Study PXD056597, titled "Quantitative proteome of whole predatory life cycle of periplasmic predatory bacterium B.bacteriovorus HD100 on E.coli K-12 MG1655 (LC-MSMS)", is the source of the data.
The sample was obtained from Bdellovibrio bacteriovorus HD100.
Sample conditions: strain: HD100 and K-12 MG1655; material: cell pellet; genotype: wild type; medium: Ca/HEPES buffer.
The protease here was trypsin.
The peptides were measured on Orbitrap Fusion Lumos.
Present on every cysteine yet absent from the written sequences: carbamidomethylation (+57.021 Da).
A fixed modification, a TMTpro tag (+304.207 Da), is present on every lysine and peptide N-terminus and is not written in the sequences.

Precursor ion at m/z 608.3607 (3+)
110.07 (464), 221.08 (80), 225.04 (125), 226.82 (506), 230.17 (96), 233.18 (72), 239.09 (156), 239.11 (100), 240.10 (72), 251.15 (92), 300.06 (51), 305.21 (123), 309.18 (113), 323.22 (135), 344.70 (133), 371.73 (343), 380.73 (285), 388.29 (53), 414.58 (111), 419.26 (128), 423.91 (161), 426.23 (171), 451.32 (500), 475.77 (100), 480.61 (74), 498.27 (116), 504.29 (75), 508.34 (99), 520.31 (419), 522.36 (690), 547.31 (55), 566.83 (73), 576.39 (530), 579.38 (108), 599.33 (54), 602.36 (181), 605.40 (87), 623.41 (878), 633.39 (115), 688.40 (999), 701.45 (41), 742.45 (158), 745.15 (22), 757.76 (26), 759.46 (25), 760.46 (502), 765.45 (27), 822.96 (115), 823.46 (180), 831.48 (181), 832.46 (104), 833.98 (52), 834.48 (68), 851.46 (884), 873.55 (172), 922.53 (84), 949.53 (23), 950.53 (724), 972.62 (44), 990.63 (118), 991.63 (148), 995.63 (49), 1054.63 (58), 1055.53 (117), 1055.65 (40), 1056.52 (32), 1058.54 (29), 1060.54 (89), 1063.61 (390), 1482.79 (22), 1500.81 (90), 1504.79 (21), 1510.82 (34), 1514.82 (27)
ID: NTPAYVIHTAK
Reliability: 99%
Next best: -
Mods: only the fixed ones; Molecular formula: C71[13C]14H137N17[15N]4O22; Theoretical neutral mass: 1822.0598 Da; Precursor mass error: +0.3 ppm; Explained intensity: 63%; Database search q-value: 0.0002; From protein: TatD related DNase (tatD, Q6MP26); Protein positions: 216-226; Neutral mass: 1822.060 Da; Order not shown by the fragments: P3-A4
Peak assignments: 688.40 b4, 851.46 b5, 623.41 y3, 950.53 b6, 522.36 y2, 760.46 y4, 451.32 y1, 110.07 imm H, 520.31 b2, 1063.61 b7, 371.73 y4-H2O^2+, 380.73 y4^2+, 602.36 parent-H2O^3+, 823.46 a5, 873.55 y5, 742.45 y4-H2O, 419.26 b1, 305.21 tag ion, 239.11 int. HT, 251.15 int. IH, 605.40 y3-H2O, 922.53 a6, 972.62 y6